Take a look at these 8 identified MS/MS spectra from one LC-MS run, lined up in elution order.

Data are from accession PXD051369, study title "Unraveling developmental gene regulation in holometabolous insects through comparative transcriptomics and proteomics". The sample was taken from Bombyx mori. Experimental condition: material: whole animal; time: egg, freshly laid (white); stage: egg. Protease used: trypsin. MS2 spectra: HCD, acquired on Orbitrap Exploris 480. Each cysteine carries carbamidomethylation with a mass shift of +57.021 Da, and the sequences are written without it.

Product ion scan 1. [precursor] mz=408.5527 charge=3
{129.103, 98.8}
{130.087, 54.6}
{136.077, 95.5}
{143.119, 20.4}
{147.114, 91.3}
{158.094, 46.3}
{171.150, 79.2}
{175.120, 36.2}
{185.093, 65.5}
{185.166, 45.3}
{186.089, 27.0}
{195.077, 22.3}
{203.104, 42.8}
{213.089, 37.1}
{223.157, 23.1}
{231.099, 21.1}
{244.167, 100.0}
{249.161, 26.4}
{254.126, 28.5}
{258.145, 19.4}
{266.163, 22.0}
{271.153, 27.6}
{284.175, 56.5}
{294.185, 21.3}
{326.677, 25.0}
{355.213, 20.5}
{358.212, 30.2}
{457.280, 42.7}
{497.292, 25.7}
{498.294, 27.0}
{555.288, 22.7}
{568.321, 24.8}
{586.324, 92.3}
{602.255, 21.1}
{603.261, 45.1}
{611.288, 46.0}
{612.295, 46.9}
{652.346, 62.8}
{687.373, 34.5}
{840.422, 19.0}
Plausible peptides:
* VVNASTPAEHAK - 85%
Ion assignments: 129.10 -> y(1)-H2O, 130.09 -> y(1)-NH3, 147.11 -> y(1), 171.15 -> a(2), 326.68 -> y(6)(2+), 355.21 -> y(3), 555.29 -> y(5), 652.35 -> y(6), 840.42 -> y(8)

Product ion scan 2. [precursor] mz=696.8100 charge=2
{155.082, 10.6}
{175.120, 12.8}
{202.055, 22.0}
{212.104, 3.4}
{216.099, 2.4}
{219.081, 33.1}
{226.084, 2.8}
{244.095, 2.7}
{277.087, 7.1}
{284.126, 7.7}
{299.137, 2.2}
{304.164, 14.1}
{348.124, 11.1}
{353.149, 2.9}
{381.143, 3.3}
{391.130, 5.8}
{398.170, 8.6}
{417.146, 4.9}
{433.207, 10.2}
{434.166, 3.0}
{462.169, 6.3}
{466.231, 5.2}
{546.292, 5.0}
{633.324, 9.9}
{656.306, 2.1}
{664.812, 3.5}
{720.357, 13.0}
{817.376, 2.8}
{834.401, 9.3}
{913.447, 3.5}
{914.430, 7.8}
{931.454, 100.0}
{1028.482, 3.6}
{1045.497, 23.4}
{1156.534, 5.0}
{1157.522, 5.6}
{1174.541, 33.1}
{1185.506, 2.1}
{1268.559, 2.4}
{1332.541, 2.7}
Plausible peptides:
* AM[Oxidation]ENPNSSIEER - 99%
Ion assignments: 155.08 -> b(2)-CH4SO, 175.12 -> y(1), 212.10 -> int. NP, 216.10 -> int. EN-CO, 219.08 -> b(2), 226.08 -> int. EN-H2O, 244.10 -> int. EN, 277.09 -> int. M[Oxidation]E, 284.13 -> b(3)-CH4SO, 299.14 -> int. PNS, 304.16 -> y(2), 348.12 -> b(3), 391.13 -> int. M[Oxidation]EN, 398.17 -> b(4)-CH4SO, 433.21 -> y(3), 462.17 -> b(4), 466.23 -> y(8)(2+), 546.29 -> y(4), 633.32 -> y(5), 664.81 -> prec-CH4SO(2+), 720.36 -> y(6), 817.38 -> y(7)-NH3, 834.40 -> y(7), 913.45 -> y(8)-H2O, 914.43 -> y(8)-NH3, 931.45 -> y(8), 1045.50 -> y(9), 1156.53 -> y(10)-H2O, 1157.52 -> y(10)-NH3, 1174.54 -> y(10)

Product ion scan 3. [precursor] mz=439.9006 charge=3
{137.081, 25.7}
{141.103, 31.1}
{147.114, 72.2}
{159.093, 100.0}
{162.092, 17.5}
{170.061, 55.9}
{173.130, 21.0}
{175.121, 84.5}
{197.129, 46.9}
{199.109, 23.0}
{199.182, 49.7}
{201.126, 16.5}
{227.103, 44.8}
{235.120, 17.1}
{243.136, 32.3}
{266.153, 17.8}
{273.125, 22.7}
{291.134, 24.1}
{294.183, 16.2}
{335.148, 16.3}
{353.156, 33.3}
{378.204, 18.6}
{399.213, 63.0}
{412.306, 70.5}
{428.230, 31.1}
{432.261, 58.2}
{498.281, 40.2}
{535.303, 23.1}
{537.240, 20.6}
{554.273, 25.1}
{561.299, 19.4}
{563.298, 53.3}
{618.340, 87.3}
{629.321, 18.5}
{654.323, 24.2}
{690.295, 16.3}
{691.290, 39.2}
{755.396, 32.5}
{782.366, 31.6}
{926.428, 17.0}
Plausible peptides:
* HGGTPLHWAVSR - 90%
Ion assignments: 159.09 -> imm W, 175.12 -> y(1), 335.15 -> b(4)-H2O, 353.16 -> b(4), 378.20 -> y(6)(2+), 432.26 -> y(4), 535.30 -> a(6), 563.30 -> b(6), 618.34 -> y(5), 755.40 -> y(6)

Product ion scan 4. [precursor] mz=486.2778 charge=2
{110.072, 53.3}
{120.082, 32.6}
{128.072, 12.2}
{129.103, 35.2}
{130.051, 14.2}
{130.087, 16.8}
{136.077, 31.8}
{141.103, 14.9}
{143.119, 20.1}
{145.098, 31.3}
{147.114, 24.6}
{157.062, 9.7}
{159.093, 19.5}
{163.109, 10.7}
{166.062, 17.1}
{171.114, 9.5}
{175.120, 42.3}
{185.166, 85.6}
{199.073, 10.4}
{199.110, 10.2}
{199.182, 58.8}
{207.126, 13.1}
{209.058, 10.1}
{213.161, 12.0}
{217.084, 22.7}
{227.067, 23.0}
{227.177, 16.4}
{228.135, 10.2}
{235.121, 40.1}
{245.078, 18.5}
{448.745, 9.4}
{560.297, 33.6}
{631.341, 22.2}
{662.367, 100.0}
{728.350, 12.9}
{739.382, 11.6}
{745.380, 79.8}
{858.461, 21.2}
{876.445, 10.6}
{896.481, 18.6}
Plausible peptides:
* ILNAGAWAR - 99%
Ion assignments: 159.09 -> imm W, 175.12 -> y(1), 199.18 -> a(2), 227.18 -> b(2), 560.30 -> y(5), 631.34 -> y(6), 728.35 -> y(7)-NH3, 745.38 -> y(7), 858.46 -> y(8)

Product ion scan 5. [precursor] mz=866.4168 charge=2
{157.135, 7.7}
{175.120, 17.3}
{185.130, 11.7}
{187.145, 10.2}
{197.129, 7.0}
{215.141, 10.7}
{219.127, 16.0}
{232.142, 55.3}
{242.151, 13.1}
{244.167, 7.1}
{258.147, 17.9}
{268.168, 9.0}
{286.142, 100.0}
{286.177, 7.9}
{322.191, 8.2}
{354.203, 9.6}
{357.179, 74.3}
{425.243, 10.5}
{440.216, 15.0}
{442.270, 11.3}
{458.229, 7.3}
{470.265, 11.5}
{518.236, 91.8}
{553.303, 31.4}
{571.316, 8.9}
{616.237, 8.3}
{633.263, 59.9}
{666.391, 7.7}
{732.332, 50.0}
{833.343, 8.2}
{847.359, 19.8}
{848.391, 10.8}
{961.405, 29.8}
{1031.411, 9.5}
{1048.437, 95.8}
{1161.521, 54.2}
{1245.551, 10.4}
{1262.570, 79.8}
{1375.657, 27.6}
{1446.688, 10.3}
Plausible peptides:
* DGLALTLRDDSNNDGR - 90%
Ion assignments: 157.14 -> int. LA-CO, 175.12 -> y(1), 185.13 -> int. LA, 187.15 -> int. LT-CO, 197.13 -> int. LT-H2O, 215.14 -> int. LT, 232.14 -> y(2), 242.15 -> int. GLA, 258.15 -> a(3), 268.17 -> int. ALT-H2O, 286.14 -> b(3), 286.18 -> int. ALT, 357.18 -> b(4), 442.27 -> a(5), 470.27 -> b(5), 553.30 -> b(6)-H2O, 571.32 -> b(6), 666.39 -> b(7)-H2O, 1031.41 -> y(9)-NH3, 1048.44 -> y(9), 1161.52 -> y(10), 1245.55 -> y(11)-NH3, 1262.57 -> y(11), 1375.66 -> y(12), 1446.69 -> y(13)

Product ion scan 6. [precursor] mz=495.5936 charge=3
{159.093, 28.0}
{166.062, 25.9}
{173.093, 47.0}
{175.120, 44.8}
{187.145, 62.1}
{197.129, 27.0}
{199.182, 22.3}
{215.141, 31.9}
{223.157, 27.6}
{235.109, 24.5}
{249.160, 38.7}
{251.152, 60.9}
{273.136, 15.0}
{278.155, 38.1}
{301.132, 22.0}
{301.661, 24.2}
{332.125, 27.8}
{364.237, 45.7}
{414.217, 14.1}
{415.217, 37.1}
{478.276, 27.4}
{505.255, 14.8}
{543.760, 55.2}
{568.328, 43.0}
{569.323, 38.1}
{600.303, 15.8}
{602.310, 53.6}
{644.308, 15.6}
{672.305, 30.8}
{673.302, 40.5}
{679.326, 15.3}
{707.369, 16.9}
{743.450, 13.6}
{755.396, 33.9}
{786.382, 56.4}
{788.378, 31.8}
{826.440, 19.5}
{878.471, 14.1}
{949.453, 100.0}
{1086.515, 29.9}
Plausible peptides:
* ATLLHYLEEHMK - 99%
Ion assignments: 173.09 -> b(2), 278.16 -> y(2), 364.24 -> int. LLH, 414.22 -> int. LHY, 415.22 -> y(3), 543.76 -> y(8)(2+), 600.30 -> y(9)(2+), 673.30 -> y(5), 707.37 -> y(11)(2+), 786.38 -> y(6), 949.45 -> y(7), 1086.52 -> y(8)

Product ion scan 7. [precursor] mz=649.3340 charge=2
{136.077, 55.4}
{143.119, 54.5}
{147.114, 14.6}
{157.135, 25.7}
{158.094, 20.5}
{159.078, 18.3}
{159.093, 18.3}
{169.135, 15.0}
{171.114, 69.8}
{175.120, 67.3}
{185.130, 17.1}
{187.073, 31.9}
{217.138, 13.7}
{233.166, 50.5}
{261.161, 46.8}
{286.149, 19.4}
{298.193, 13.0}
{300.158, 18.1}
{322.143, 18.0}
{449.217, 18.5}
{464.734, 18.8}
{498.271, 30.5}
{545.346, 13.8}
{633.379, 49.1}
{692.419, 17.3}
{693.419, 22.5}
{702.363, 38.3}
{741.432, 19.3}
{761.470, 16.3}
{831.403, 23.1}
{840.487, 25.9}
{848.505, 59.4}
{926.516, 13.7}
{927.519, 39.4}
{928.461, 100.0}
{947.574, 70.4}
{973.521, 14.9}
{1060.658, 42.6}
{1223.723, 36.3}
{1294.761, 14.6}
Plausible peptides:
* GENASFFGSLLR - 90%
Ion assignments: 158.09 -> y(1)-NH3, 159.08 -> a(2), 175.12 -> y(1), 187.07 -> b(2), 545.35 -> y(5), 692.42 -> y(6), 926.52 -> y(8)

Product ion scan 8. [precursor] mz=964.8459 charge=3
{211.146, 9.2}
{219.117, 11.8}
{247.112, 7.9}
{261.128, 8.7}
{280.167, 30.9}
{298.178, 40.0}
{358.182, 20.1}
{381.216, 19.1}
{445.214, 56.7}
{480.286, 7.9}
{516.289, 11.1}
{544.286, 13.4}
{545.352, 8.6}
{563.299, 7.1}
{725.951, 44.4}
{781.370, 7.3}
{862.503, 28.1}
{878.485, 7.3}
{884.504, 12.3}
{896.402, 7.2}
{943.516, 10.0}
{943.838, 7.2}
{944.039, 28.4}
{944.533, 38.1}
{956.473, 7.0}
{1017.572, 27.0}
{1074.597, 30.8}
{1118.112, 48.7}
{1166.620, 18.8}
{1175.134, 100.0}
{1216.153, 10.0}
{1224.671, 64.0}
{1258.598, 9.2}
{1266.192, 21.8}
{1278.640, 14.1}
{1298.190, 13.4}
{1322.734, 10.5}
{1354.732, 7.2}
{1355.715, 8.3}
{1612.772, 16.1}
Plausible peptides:
* SPLM[Oxidation]VNSNFYGTDAILLRPTQIQAAR - 90%
Ion assignments: 211.15 -> int. PL, 219.12 -> int. M[Oxidation]V-CO, 247.11 -> int. M[Oxidation]V, 261.13 -> int. LM[Oxidation], 280.17 -> b(3)-H2O, 298.18 -> b(3), 358.18 -> int. PLM[Oxidation], 381.22 -> b(4)-CH4SO, 445.21 -> b(4), 480.29 -> b(5)-CH4SO, 516.29 -> a(5), 544.29 -> b(5), 725.95 -> y(13)(2+), 862.50 -> y(16)(2+), 884.50 -> y(8), 943.52 -> prec-CH4SO(3+), 944.04 -> y(17)(2+), 944.53 -> y(17)(2+) 13C, 1017.57 -> y(18)(2+), 1074.60 -> y(19)(2+), 1118.11 -> y(20)(2+), 1166.62 -> y(21)-NH3(2+), 1175.13 -> y(21)(2+), 1216.15 -> y(22)-NH3(2+), 1224.67 -> y(22)(2+), 1266.19 -> y(23)-CH4SO(2+), 1298.19 -> y(23)(2+), 1322.73 -> y(24)-CH4SO(2+), 1354.73 -> y(24)(2+)